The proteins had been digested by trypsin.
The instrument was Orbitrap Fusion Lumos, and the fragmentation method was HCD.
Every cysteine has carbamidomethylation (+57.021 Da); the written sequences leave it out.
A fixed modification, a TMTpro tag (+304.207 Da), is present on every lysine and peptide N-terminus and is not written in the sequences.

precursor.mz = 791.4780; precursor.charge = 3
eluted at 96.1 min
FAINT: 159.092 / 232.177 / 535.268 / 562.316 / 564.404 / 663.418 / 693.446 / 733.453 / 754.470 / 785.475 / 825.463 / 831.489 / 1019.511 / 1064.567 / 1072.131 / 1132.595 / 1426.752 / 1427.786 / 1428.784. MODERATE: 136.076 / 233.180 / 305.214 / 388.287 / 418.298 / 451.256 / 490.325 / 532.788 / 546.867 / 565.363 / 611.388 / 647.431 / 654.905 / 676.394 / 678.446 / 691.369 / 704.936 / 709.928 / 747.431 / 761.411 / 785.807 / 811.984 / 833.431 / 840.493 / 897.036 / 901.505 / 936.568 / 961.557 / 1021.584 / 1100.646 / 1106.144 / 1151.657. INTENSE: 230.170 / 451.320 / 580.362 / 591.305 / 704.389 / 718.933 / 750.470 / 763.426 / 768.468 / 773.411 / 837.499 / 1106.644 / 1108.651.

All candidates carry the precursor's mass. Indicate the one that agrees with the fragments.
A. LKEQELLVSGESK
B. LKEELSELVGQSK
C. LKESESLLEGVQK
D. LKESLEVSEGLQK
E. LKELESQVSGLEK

Option E, LKELESQVSGLEK.

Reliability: 0.99
Interpreted peaks: y1 (451.32) | y5 (837.50) | b7^2+ (718.93) | y2 (580.36) | b8^2+ (768.47) | y4 (750.47) | b5^2+ (611.39) | y6 (936.57) | precursor-NH3^3+ (785.81) | cleaved tag (305.21) | b1 (418.30) | b9^2+ (811.98) | b6^2+ (654.91) | b7-H2O^2+ (709.93) | b3^2+ (490.33) | y8 (1151.66) | b10^2+ (840.49) | b12^2+ (961.56) | b11^2+ (897.04) | b4^2+ (546.87) | b10-H2O^2+ (831.49) | precursor-H2O^3+ (785.48) | y3 (693.45)